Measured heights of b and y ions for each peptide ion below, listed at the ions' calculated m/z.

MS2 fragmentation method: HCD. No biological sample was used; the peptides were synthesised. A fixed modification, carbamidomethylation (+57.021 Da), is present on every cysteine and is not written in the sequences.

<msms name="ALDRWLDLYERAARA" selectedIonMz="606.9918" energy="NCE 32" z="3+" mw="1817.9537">
<ms2>
<pt MZ="185.128" abundance="8.0" ion="b2"/>
<pt MZ="246.156" abundance="3.0" ion="y2"/>
<pt MZ="272.669" abundance="9.8" ion="y5²⁺"/>
<pt MZ="388.230" abundance="8.0" ion="y4"/>
<pt MZ="435.727" abundance="3.3" ion="b7²⁺"/>
<pt MZ="456.257" abundance="3.1" ion="b4"/>
<pt MZ="475.264" abundance="100.0" ion="y8²⁺"/>
<pt MZ="532.778" abundance="6.3" ion="y9²⁺"/>
<pt MZ="589.320" abundance="4.5" ion="y10²⁺"/>
<pt MZ="682.359" abundance="11.3" ion="y11²⁺"/>
<pt MZ="751.891" abundance="9.9" ion="b12²⁺"/>
<pt MZ="870.447" abundance="54.4" ion="b7"/>
<pt MZ="983.531" abundance="9.2" ion="b8"/>
</ms2>
</msms>

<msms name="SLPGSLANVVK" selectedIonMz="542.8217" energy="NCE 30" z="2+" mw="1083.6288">
<ms2>
<pt MZ="147.113" abundance="4.2" ion="y1"/>
<pt MZ="201.123" abundance="5.1" ion="b2"/>
<pt MZ="246.181" abundance="2.2" ion="y2"/>
<pt MZ="345.250" abundance="0.6" ion="y3"/>
<pt MZ="355.198" abundance="1.2" ion="b4"/>
<pt MZ="442.764" abundance="100.0" ion="y9²⁺"/>
<pt MZ="459.293" abundance="1.6" ion="y4"/>
<pt MZ="530.330" abundance="4.3" ion="y5"/>
<pt MZ="643.414" abundance="2.8" ion="y6"/>
<pt MZ="730.446" abundance="7.5" ion="y7"/>
<pt MZ="787.467" abundance="15.6" ion="y8"/>
<pt MZ="884.520" abundance="21.1" ion="y9"/>
</ms2>
</msms>

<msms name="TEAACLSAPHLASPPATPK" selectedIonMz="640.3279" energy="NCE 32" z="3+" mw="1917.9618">
<ms2>
<pt MZ="147.113" abundance="8.2" ion="y1"/>
<pt MZ="231.098" abundance="100.0" ion="b2"/>
<pt MZ="244.166" abundance="63.8" ion="y2"/>
<pt MZ="302.135" abundance="45.5" ion="b3"/>
<pt MZ="345.213" abundance="7.4" ion="y3"/>
<pt MZ="373.172" abundance="6.7" ion="b4"/>
<pt MZ="416.250" abundance="1.0" ion="y4"/>
<pt MZ="509.788" abundance="11.5" ion="y10²⁺"/>
<pt MZ="513.303" abundance="4.3" ion="y5"/>
<pt MZ="533.202" abundance="0.8" ion="b5"/>
<pt MZ="558.314" abundance="28.1" ion="y11²⁺"/>
<pt MZ="593.833" abundance="7.9" ion="y12²⁺"/>
<pt MZ="610.356" abundance="32.0" ion="y6"/>
<pt MZ="637.349" abundance="22.7" ion="y13²⁺"/>
<pt MZ="693.891" abundance="18.5" ion="y14²⁺"/>
<pt MZ="697.388" abundance="16.3" ion="y7"/>
<pt MZ="768.425" abundance="56.5" ion="y8"/>
<pt MZ="773.906" abundance="24.7" ion="y15²⁺"/>
<pt MZ="809.424" abundance="20.6" ion="y16²⁺"/>
<pt MZ="844.943" abundance="35.4" ion="y17²⁺"/>
<pt MZ="881.509" abundance="18.5" ion="y9"/>
<pt MZ="909.464" abundance="2.0" ion="y18²⁺"/>
<pt MZ="1018.568" abundance="5.5" ion="y10"/>
<pt MZ="1115.621" abundance="32.3" ion="y11"/>
<pt MZ="1186.658" abundance="3.7" ion="y12"/>
<pt MZ="1273.690" abundance="6.5" ion="y13"/>
<pt MZ="1386.774" abundance="1.9" ion="y14"/>
<pt MZ="1546.805" abundance="0.8" ion="y15"/>
</ms2>
</msms>

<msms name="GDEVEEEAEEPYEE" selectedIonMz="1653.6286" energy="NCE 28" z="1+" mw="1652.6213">
<ms2>
<pt MZ="173.056" abundance="2.2" ion="b2"/>
<pt MZ="277.103" abundance="9.3" ion="y2"/>
<pt MZ="302.098" abundance="13.6" ion="b3"/>
<pt MZ="401.167" abundance="11.5" ion="b4"/>
<pt MZ="440.166" abundance="8.0" ion="y3"/>
<pt MZ="530.209" abundance="21.5" ion="b5"/>
<pt MZ="537.219" abundance="100.0" ion="y4"/>
<pt MZ="659.252" abundance="29.5" ion="b6"/>
<pt MZ="666.262" abundance="23.9" ion="y5"/>
<pt MZ="788.294" abundance="42.5" ion="b7"/>
<pt MZ="795.304" abundance="3.5" ion="y6"/>
<pt MZ="859.332" abundance="53.2" ion="b8"/>
<pt MZ="866.341" abundance="9.0" ion="y7"/>
<pt MZ="988.374" abundance="62.3" ion="b9"/>
<pt MZ="995.384" abundance="3.3" ion="y8"/>
<pt MZ="1117.417" abundance="58.8" ion="b10"/>
<pt MZ="1124.427" abundance="2.2" ion="y9"/>
<pt MZ="1377.533" abundance="6.4" ion="b12"/>
<pt MZ="1506.575" abundance="2.7" ion="b13"/>
</ms2>
</msms>

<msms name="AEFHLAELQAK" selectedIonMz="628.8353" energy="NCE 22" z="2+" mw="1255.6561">
<ms2>
<pt MZ="147.113" abundance="10.0" ion="y1"/>
<pt MZ="201.087" abundance="11.8" ion="b2"/>
<pt MZ="218.150" abundance="13.2" ion="y2"/>
<pt MZ="346.208" abundance="6.3" ion="y3"/>
<pt MZ="348.155" abundance="2.9" ion="b3"/>
<pt MZ="455.261" abundance="56.5" ion="y8²⁺"/>
<pt MZ="459.293" abundance="16.8" ion="y4"/>
<pt MZ="485.214" abundance="32.1" ion="b4"/>
<pt MZ="520.264" abundance="6.3" ion="b9²⁺"/>
<pt MZ="528.795" abundance="100.0" ion="y9²⁺"/>
<pt MZ="555.783" abundance="1.9" ion="b10²⁺"/>
<pt MZ="588.335" abundance="13.0" ion="y5"/>
<pt MZ="593.317" abundance="11.0" ion="y10²⁺"/>
<pt MZ="598.298" abundance="55.6" ion="b5"/>
<pt MZ="659.372" abundance="68.9" ion="y6"/>
<pt MZ="669.336" abundance="16.0" ion="b6"/>
<pt MZ="772.456" abundance="44.5" ion="y7"/>
<pt MZ="798.378" abundance="17.9" ion="b7"/>
<pt MZ="909.515" abundance="19.5" ion="y8"/>
<pt MZ="911.462" abundance="10.2" ion="b8"/>
<pt MZ="1039.521" abundance="14.2" ion="b9"/>
<pt MZ="1056.584" abundance="9.5" ion="y9"/>
<pt MZ="1110.558" abundance="11.5" ion="b10"/>
</ms2>
</msms>